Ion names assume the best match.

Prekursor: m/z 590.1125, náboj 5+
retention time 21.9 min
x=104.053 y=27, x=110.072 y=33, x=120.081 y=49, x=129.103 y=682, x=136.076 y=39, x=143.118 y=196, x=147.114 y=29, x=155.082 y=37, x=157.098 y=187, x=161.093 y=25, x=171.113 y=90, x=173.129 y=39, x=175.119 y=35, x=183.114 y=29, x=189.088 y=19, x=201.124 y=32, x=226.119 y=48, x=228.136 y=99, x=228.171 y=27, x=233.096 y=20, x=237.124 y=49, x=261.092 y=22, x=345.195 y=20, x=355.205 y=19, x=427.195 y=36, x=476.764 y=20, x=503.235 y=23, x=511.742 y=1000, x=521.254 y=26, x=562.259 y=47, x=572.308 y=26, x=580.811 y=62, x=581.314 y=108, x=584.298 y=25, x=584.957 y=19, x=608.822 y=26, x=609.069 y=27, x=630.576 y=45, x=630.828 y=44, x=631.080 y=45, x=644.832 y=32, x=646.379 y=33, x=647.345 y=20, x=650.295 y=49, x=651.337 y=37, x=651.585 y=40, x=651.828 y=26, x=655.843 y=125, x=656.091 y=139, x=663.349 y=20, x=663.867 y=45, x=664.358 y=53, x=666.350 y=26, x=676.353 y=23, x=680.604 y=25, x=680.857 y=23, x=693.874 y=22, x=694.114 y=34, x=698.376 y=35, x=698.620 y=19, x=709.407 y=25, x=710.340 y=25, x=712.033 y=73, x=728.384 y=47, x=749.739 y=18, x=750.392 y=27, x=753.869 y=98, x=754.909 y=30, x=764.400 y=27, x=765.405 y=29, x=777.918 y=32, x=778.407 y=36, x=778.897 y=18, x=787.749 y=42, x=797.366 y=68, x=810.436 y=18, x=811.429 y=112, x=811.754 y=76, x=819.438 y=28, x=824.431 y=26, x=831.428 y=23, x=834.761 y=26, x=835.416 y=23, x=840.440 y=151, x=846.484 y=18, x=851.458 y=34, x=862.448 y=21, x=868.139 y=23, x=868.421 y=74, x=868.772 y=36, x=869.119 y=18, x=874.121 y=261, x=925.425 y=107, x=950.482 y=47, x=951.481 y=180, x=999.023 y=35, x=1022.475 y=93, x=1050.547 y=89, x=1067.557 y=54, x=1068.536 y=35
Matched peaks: y1 (147.114); y5 (709.407); y5^2+ (355.205); y6 (824.431); y7^2+ (476.764); y11^2+ (663.867); y12^2+ (728.384); y13^2+ (777.918); y14^2+ (851.458); y16^3+ (647.345); y17^2+ (999.023); y17^3+ (666.350); y18^2+ (1067.557); y18^3+ (712.033); y19^3+ (749.739); y20^3+ (787.749); y21^3+ (811.429); y22^3+ (840.440); y23^3+ (874.121); b2 (157.098); b3 (228.136); a2 (129.103); immonium H (110.072); immonium F (120.081); immonium Y (136.076)
Leading candidate: GVAVTSANIHGTHFVEGFGIKDYKDRK
Confidence in the match: 99%
Mods: none
Chemical formula: C132H204N38O39
Theoretical neutral mass: 2945.5148 Da
Precursor error: +3.8 ppm
Share of listed intensity explained: 33%
Bond coverage: 18 of 26
Protein: Type-2 serine--tRNA ligase (serS, O30520)
Protein positions: 439-465
Species: Methanococcus maripaludis
Precursor neutral mass: 2945.526 Da
Order taken from the database: G1-V2, T12-H13, G17-I20, Y23-R26
Apparently also in the isolation window: GVPGAFEQSMR, 2+, precursor 589.79. Ions: y1 (175.119); y4 (521.254); y5 (650.295); y6 (797.366); y8 (925.425); y9 (1022.475)

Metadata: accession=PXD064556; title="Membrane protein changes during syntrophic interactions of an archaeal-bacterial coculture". The study covers Nitratidesulfovibrio vulgaris str. Hildenborough and Methanococcus maripaludis S2. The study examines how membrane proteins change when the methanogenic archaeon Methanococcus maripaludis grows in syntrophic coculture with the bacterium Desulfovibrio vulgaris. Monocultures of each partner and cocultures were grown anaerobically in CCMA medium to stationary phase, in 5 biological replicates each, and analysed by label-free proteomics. The sample: material: whole cells; medium: CCMA medium, anaerobic, 37 °C; time: stationary phase. Enzyme used for proteolysis: trypsin. These are HCD spectra acquired on Orbitrap Exploris 480.